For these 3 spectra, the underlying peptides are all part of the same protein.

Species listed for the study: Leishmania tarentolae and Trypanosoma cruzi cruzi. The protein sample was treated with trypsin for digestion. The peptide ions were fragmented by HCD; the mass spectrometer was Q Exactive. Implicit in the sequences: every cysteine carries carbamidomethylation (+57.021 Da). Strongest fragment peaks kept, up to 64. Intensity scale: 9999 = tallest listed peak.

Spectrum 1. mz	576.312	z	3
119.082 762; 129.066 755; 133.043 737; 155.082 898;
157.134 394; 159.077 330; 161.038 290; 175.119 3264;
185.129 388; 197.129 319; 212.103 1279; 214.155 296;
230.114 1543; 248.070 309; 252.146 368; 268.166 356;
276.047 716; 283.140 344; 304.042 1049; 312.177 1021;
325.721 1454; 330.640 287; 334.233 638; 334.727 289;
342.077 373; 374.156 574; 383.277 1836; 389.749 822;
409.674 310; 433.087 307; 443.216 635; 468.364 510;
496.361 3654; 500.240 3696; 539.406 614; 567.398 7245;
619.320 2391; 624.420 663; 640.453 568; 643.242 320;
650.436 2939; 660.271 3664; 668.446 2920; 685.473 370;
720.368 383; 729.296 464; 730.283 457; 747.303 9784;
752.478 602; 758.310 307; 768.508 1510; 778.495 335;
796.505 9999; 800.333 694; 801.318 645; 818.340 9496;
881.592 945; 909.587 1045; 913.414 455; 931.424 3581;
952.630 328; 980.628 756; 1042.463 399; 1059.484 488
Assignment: RLLLATQLASCGMHR, very high
Ions assigned:
119.082 762 ?; 129.066 755 ?; 133.043 737 imm. C(cam); 155.082 898 ?;
157.134 394 internal LA-CO; 159.077 330 internal AS; 161.038 290 ?; 175.119 3264 y(1);
185.129 388 internal LA; 197.129 319 ?; 212.103 1279 internal TQ-H2O; 214.155 296 ?;
230.114 1543 internal TQ; 248.070 309 internal SC; 252.146 368 ?; 268.166 356 ?;
276.047 716 ?; 283.140 344 ?; 304.042 1049 ?; 312.177 1021 y(2);
325.721 1454 b(6)-H2O++; 330.640 287 y(5)++; 334.233 638 ?; 334.727 289 b(6)++;
342.077 373 ?; 374.156 574 y(6)++; 383.277 1836 b(3); 389.749 822 b(7)-H2O++;
409.674 310 y(7)++; 433.087 307 ?; 443.216 635 y(3); 468.364 510 a(4);
496.361 3654 b(4); 500.240 3696 y(4); 539.406 614 a(5); 567.398 7245 b(5);
619.320 2391 ?; 624.420 663 ?; 640.453 568 a(6); 643.242 320 y(5)-NH3;
650.436 2939 b(6)-H2O; 660.271 3664 y(5); 668.446 2920 b(6); 685.473 370 ?;
720.368 383 y(13)-H2O++; 729.296 464 y(6)-H2O; 730.283 457 y(6)-NH3; 747.303 9784 y(6);
752.478 602 ?; 758.310 307 ?; 768.508 1510 a(7); 778.495 335 b(7)-H2O;
796.505 9999 b(7); 800.333 694 y(7)-H2O; 801.318 645 y(7)-NH3; 818.340 9496 y(7);
881.592 945 a(8); 909.587 1045 b(8); 913.414 455 y(8)-H2O; 931.424 3581 y(8);
952.630 328 a(9); 980.628 756 b(9); 1042.463 399 y(9)-NH3; 1059.484 488 y(9)

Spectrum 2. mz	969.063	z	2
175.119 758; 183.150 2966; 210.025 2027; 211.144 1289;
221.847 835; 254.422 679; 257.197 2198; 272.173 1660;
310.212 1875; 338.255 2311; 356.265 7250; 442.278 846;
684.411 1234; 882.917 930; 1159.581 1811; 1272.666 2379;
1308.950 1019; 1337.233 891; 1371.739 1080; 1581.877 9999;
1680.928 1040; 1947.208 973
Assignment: KKVPIVLTQMDELGIPR, very high
Ions assigned:
175.119 758 y(1); 183.150 2966 internal PI-CO; 210.025 2027 ?; 211.144 1289 internal PI;
221.847 835 ?; 254.422 679 ?; 257.197 2198 b(2); 272.173 1660 y(2);
310.212 1875 internal VPI; 338.255 2311 b(3)-H2O; 356.265 7250 b(3); 442.278 846 y(4);
684.411 1234 y(6); 882.917 930 ?; 1159.581 1811 y(10); 1272.666 2379 y(11);
1308.950 1019 ?; 1337.233 891 ?; 1371.739 1080 y(12); 1581.877 9999 y(14);
1680.928 1040 y(15); 1947.208 973 ?

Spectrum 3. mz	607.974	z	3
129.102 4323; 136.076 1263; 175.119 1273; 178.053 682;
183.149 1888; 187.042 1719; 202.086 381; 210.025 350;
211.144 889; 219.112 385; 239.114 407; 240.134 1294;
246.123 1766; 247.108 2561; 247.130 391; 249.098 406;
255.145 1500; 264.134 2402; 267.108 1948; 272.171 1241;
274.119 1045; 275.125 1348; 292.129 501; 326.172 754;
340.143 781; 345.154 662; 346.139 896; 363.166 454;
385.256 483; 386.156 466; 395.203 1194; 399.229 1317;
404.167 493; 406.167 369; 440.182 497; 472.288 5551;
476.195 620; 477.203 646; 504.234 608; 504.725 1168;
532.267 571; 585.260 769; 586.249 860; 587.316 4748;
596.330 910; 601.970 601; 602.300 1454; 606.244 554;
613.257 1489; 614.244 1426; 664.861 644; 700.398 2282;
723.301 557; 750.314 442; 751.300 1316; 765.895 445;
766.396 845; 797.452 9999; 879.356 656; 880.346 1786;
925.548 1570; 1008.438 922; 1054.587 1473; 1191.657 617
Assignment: QYAMHHEKPLDSLPR, very high
Ions assigned:
129.102 4323 ?; 136.076 1263 imm. Y; 175.119 1273 y(1); 178.053 682 ?;
183.149 1888 internal PL-CO; 187.042 1719 ?; 202.086 381 ?; 210.025 350 ?;
211.144 889 internal PL; 219.112 385 ?; 239.114 407 internal HE-CO; 240.134 1294 ?;
246.123 1766 ?; 247.108 2561 ?; 247.130 391 internal HH-CO; 249.098 406 internal HE-H2O;
255.145 1500 y(2)-NH3; 264.134 2402 a(2); 267.108 1948 internal HE; 272.171 1241 y(2);
274.119 1045 b(2)-H2O; 275.125 1348 internal HH; 292.129 501 b(2); 326.172 754 internal PLD;
340.143 781 internal AMH; 345.154 662 b(3)-H2O; 346.139 896 b(3)-NH3; 363.166 454 b(3);
385.256 483 y(3); 386.156 466 internal HHE-H2O; 395.203 1194 internal HEK; 399.229 1317 y(7)++;
404.167 493 internal HHE; 406.167 369 internal MHH; 440.182 497 b(7)-H2O++; 472.288 5551 y(4);
476.195 620 b(4)-H2O; 477.203 646 internal AMHH; 504.234 608 b(8)-H2O++; 504.725 1168 b(8)-NH3++;
532.267 571 ?; 585.260 769 ?; 586.249 860 ?; 587.316 4748 y(5);
596.330 910 y(10)++; 601.970 601 precursor-H2O+++; 602.300 1454 precursor-NH3+++; 606.244 554 ?;
613.257 1489 b(5)-H2O; 614.244 1426 b(5)-NH3; 664.861 644 y(11)++; 700.398 2282 y(6);
723.301 557 ?; 750.314 442 b(6)-H2O; 751.300 1316 b(6)-NH3; 765.895 445 y(13)++;
766.396 845 ?; 797.452 9999 y(7); 879.356 656 b(7)-H2O; 880.346 1786 b(7)-NH3;
925.548 1570 y(8); 1008.438 922 b(8)-NH3; 1054.587 1473 y(9); 1191.657 617 y(10)

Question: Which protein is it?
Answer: Pentacotripeptide-repeat region of PRORP domain-containing protein (LtaPh_2904451, A0A640KL19, Leishmania tarentolae).

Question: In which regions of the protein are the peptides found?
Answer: QYAMHHEKPLDSLPR (73-87), RLLLATQLASCGMHR (88-102), KKVPIVLTQMDELGIPR (337-353).

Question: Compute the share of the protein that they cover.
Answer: 47 of 564 amino acid residues (8%).